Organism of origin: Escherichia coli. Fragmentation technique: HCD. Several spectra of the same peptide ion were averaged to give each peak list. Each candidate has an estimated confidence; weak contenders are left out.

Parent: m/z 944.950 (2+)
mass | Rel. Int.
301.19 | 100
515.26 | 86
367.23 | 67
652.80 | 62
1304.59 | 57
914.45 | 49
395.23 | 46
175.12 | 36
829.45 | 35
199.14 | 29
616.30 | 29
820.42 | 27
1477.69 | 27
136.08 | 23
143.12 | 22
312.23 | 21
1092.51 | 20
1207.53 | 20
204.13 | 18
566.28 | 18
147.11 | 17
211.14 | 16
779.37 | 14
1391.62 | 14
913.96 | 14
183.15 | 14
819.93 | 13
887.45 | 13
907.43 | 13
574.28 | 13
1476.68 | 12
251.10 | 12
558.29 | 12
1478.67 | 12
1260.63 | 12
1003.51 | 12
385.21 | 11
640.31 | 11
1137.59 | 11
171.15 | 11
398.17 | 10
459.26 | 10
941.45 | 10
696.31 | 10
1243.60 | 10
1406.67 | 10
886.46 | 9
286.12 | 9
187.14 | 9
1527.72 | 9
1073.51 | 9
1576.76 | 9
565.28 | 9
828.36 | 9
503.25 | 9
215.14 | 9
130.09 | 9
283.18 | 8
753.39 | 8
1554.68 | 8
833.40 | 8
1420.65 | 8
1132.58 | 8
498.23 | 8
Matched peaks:
301.19,y3
136.08,imm(Y)
204.13,y2
147.11,y1
819.93,y15++
385.21,y4-NH3
459.26,y5
886.46,y9
130.09,y1-NH3
283.18,y3-H2O
Peptide call: (+45.99)-GM(+15.99)PLYEHIAELNGTPGK
Confidence: 0.90
Mods: methylthio (MMTS) blocking on the N-terminus and oxidation on M2 | Elemental formula: C82H129N21O26S2 | Monoisotopic mass: 1887.8859 Da | Intensity explained: 17% | Bonds covered: 6 of 16 | From protein: Enolase (eno, P0A6P9) | Residues: 127-143 | Organism: Escherichia coli